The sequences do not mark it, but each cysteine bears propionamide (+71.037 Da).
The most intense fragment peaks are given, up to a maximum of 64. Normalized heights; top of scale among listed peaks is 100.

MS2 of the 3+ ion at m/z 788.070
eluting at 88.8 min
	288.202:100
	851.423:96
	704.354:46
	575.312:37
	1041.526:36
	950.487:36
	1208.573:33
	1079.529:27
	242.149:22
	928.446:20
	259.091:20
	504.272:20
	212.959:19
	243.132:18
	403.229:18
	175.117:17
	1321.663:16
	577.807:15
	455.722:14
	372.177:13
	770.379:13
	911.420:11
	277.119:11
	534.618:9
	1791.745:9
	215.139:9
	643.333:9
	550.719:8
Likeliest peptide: LQWENVSAIIEEVFEATDIR, confident, 99%
Modifications: none
Chemical formula: C106H164N26O35
Matched intensity: 88%
From protein: ADP-ribose glycohydrolase OARD1 (OARD1, Q1LZ74)
Position in protein: 127-146
Taxon: Bos taurus
Observed mass: 2361.188 Da
Order not fixed by the main ion series: L1-Q2, W3-V6, S7-A8
Ion assignments: 175.117 [y1] | 215.139 [int(IE-CO)] | 242.149 [b2] | 243.132 [int(IE)] | 259.091 [int(EE)] | 277.119 [int(FE)] | 288.202 [y2] | 372.177 [int(IEE)] | 403.229 [y3] | 504.272 [y4] | 575.312 [y5] | 704.354 [y6] | 770.379 [b6] | 851.423 [y7] | 911.420 [b8-NH3] | 928.446 [b8] | 950.487 [y8] | 1041.526 [b9] | 1079.529 [y9] | 1208.573 [y10] | 1321.663 [y11]

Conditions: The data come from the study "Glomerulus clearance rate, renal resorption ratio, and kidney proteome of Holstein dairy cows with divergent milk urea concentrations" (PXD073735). This sample is of Bos taurus origin. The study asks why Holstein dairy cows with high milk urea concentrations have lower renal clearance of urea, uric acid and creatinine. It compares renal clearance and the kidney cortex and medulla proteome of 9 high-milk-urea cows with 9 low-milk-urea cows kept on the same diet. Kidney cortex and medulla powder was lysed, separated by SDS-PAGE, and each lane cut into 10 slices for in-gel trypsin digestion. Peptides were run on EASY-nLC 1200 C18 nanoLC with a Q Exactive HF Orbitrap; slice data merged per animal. Conditions of this sample: strain: German Holstein; material: kidney cortex and medulla; medium: total mixed ration, 15% crude protein. Enzyme used for proteolysis: trypsin. Acquired on Q Exactive HF.